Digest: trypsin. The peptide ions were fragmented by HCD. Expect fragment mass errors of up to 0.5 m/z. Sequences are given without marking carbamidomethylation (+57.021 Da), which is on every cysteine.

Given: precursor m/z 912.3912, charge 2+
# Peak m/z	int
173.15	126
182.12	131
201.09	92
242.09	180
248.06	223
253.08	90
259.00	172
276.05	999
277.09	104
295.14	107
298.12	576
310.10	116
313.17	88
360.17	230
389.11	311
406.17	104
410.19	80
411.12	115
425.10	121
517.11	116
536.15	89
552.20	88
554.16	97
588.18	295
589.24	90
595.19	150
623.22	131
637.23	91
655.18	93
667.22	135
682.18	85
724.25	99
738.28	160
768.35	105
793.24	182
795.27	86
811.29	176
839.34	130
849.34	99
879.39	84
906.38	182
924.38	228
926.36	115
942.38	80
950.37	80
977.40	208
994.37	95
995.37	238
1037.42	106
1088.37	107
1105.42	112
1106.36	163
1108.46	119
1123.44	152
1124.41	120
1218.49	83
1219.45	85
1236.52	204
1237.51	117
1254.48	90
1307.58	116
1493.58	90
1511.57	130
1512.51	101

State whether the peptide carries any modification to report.
No, none to report.

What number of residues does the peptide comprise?
The peptide has 16 residues.

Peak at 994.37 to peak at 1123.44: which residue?
The gap comes to 129.07. The residue that fits is glutamate (E), residue mass 129.04.

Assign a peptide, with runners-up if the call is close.
#1 DCLQALEDGHDTSSIY (confidence 0.99)

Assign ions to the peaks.
182.12: y1
295.14: y2
879.39: y8
994.37: y9
1123.44: y10
1307.58: y12
276.05: b2
389.11: b3
517.11: b4
588.18: b5
1254.48: b11
552.20: y5-H2O
1105.42: y10-H2O
1218.49: y11-H2O
1511.57: b14-H2O
248.06: a2
1236.52: y11 or b11-H2O
589.24: b5 13C
1124.41: y10 13C
1512.51: b14-H2O 13C

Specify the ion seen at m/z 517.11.
The peak at m/z 517.11 is b4: the first 4 residues (DCLQ), charge 1+.

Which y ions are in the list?
y1, y2, y8, y9, y10 and y12.